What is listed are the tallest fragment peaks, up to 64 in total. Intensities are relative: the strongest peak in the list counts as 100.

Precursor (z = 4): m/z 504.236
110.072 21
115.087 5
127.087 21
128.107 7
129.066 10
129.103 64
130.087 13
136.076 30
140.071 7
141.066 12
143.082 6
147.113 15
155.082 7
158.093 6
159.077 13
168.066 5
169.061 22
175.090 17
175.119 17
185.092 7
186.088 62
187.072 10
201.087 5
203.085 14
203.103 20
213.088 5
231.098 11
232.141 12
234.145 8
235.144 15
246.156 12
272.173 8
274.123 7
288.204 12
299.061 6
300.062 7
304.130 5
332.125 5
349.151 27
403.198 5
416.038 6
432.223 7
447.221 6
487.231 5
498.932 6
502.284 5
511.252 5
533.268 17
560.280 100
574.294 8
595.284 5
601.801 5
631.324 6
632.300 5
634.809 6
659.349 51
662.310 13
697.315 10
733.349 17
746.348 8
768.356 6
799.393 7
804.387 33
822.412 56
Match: TEGETEVKKDEAGENYSK (0.90)
Bond coverage: 8 of 17
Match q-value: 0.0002
Protein: Spermatid perinuclear RNA-binding protein (STRBP, Q96SI9)
Location: 58-75
Taxon: Homo sapiens
Precursor neutral mass: 2012.915 Da
Order not fixed by the main ion series: T1-E2, G3-E4, T5-V7, K8-E11, G13-E14, N15-Y16
Annotation:
110.072 21 ?
115.087 5 ?
127.087 21 ?
128.107 7 ?
129.066 10 ?
129.103 64 y1-H2O
130.087 13 y1-NH3
136.076 30 imm. Y
140.071 7 ?
141.066 12 ?
143.082 6 ?
147.113 15 y1
155.082 7 ?
158.093 6 ?
159.077 13 ?
168.066 5 ?
169.061 22 ?
175.090 17 ?
175.119 17 ?
185.092 7 ?
186.088 62 ?
187.072 10 ?
201.087 5 ?
203.085 14 ?
203.103 20 a2
213.088 5 b2-H2O
231.098 11 b2
232.141 12 ?
234.145 8 y2
235.144 15 ?
246.156 12 ?
272.173 8 ?
274.123 7 ?
288.204 12 ?
299.061 6 ?
300.062 7 ?
304.130 5 ?
332.125 5 ?
349.151 27 ?
403.198 5 ?
416.038 6 ?
432.223 7 ?
447.221 6 ?
487.231 5 ?
498.932 6 ?
502.284 5 ?
511.252 5 y4
533.268 17 y14³⁺
560.280 100 ?
574.294 8 ?
595.284 5 y16³⁺
601.801 5 ?
631.324 6 ?
632.300 5 ?
634.809 6 y11²⁺
659.349 51 ?
662.310 13 ?
697.315 10 y6
733.349 17 ?
746.348 8 ?
768.356 6 y7
799.393 7 y14²⁺
804.387 33 ?
822.412 56 ?

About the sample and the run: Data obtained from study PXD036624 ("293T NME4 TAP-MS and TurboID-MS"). The sample comes from Homo sapiens. Sample conditions: strain: HEK293T; material: cells; treatment: bait: NME4. Digestion was done with trypsin. Instrument = Q Exactive HF; fragmentation = HCD.